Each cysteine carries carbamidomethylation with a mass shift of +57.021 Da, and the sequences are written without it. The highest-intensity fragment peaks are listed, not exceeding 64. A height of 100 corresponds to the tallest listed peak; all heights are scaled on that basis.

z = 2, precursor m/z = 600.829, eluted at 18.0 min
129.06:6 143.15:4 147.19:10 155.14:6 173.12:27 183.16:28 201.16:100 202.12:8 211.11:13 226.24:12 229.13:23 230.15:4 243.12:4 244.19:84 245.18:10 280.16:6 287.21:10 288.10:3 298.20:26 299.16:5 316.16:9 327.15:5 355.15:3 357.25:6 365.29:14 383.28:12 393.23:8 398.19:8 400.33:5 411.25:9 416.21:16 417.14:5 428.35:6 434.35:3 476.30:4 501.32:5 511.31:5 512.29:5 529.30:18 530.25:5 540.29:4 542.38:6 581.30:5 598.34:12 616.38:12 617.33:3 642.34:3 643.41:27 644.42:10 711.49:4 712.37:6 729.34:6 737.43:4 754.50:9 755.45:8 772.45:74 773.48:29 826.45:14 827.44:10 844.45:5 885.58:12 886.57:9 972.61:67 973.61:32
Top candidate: EVSIETNAIPK (0.99)
Mods: none; Elemental formula: C52H89N13O19; Intensity explained: 62%; Cleavages seen: 9 of 10; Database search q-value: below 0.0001; Order not fixed by the main ion series: E1-V2
Explained peaks:
129.06	y1-H2O
147.19	y1
201.16	a2
211.11	b2-H2O
226.24	y2-H2O
229.13	b2
244.19	y2
298.20	b3-H2O
316.16	b3
357.25	y3
411.25	b4-H2O
428.35	y4
540.29	b5-H2O
542.38	y5
643.41	y6
644.42	y6 M+1
754.50	y7-H2O
772.45	y7
826.45	b8-H2O
844.45	b8
885.58	y8
972.61	y9
973.61	y9 M+1

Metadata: The specimen is from Nitrosopumilus maritimus SCM1. Recorded for this sample: strain: SCM1; material: whole cells; medium: trace metal clean medium with 1 mM ammonia. Protease for the digest: trypsin. MS/MS acquired on Orbitrap Fusion. Expect fragment mass errors of up to 0.5 m/z.